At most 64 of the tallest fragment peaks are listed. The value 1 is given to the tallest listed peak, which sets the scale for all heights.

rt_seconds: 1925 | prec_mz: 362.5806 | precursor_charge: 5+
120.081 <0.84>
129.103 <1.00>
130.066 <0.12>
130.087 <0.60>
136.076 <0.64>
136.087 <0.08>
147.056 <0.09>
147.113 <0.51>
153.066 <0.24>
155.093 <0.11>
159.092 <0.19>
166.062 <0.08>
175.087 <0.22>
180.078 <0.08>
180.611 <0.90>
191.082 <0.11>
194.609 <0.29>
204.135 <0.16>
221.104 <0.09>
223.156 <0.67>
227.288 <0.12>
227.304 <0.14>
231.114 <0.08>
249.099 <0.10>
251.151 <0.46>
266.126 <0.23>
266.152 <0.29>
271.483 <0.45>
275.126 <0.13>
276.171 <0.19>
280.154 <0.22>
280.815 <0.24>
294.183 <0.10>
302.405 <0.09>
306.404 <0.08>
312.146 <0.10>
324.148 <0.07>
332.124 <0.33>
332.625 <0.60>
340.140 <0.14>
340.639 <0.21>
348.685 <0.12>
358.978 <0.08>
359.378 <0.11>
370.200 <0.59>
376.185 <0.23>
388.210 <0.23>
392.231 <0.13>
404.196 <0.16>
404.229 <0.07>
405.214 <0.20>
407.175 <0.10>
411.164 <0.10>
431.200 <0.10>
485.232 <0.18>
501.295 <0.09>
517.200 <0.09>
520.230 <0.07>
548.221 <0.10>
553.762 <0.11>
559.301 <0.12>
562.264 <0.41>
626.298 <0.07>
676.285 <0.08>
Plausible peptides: {"HIHIW[Oxidation]HGSEHHQFK": "75%", "HIHIWH[Oxidation]GSEHHQFK": "15%"}
These differ only in where the modification sits.
Precursor neutral mass: 1807.867 Da
Assignments (first sequence): imm(F) at 120.081, y1-H2O at 129.103, y1-NH3 at 130.087, y1 at 147.113, imm(W) at 159.092, b3++ at 194.609, a2 at 223.156, b2 at 251.151, int(HQ) at 266.126, int(HH) at 275.126, y2-H2O at 276.171, y4++ at 280.154, b6+++ at 280.815, y2 at 294.183, int(W[Oxidation]H-CO) at 312.146, int(W[Oxidation]H) at 340.140, y5++ at 348.685, prec-H2O^5 at 358.978, b3-H2O at 370.200, b3 at 388.210, y6-H2O++ at 404.196, y3-H2O at 404.229, y3-NH3 at 405.214, int(HGSE) at 411.164, y8++ at 485.232, b4 at 501.295, y9++ at 553.762, y4 at 559.301

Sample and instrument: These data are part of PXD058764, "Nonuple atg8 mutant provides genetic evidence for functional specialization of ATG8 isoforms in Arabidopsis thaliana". The biological material was derived from Arabidopsis thaliana. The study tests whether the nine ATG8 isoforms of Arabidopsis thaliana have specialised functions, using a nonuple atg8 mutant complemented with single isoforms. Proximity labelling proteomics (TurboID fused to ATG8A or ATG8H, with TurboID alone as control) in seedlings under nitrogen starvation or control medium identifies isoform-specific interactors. The sample: strain: Col-0; material: seedlings, 7-day-old; extract: streptavidin pull-down of biotinylated proteins, on-bead trypsin digest. The enzyme used for digestion was trypsin. The measurements used Orbitrap Exploris 480 as the mass spectrometer and HCD for fragmentation.